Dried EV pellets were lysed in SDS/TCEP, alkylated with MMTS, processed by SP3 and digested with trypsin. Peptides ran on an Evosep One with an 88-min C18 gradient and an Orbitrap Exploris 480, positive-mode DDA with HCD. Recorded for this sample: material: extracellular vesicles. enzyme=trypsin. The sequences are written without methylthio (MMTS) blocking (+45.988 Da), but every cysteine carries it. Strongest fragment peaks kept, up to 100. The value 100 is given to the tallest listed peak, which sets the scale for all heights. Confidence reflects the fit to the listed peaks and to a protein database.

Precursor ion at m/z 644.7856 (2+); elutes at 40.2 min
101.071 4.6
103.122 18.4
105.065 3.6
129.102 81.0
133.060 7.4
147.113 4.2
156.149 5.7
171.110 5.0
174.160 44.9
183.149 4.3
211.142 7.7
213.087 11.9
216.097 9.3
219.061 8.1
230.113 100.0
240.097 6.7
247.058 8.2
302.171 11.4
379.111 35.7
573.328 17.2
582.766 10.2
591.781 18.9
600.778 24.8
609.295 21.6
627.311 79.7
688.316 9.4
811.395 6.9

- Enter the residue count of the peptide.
  The peptide is 11 residues long.

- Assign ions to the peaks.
  133.060 y1 +N, 230.113 y2 +P, 379.111 y3 +C, 688.316 y6 +PLV, 216.097 b2 +SQ, 811.395 b7, 213.087 y2-17, 101.071 immonium Q

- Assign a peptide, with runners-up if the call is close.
  SQQQEPLVCPN
Posterior probability: 0.99
Alternatives: none close

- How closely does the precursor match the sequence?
  Computed m/z 644.7867, giving -1.6 ppm error.